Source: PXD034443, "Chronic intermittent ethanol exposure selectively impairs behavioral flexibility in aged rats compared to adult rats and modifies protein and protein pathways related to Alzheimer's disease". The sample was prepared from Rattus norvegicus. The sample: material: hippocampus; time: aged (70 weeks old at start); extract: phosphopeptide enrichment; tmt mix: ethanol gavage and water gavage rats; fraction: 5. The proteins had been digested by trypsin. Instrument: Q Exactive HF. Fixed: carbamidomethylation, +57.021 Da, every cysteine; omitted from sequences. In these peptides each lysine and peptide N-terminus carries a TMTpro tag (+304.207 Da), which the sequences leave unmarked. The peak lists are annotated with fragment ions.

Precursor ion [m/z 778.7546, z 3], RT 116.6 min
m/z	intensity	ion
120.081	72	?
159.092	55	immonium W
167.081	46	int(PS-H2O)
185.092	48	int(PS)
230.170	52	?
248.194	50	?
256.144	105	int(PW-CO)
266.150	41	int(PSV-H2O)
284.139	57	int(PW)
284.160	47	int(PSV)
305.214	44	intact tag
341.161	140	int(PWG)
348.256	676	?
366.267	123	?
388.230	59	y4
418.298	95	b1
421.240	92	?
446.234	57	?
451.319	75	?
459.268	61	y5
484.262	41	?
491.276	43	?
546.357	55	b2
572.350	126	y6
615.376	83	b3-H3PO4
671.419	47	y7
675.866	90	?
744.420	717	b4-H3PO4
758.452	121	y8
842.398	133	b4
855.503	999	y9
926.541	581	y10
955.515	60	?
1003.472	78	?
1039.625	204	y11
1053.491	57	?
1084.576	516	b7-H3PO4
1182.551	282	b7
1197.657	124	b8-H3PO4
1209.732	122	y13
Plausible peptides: {"LQS[+79.9663]EPWGLIAPSVLAAAAR": 0.99}
Mods: phosphorylation on S3
Explained intensity: 76%
Backbone bonds with an ion: 13 of 18
Species: Rattus norvegicus
Precursor neutral mass: 2333.242 Da
Stretches of unproven order: S3-E4, P5-W6, A16-R19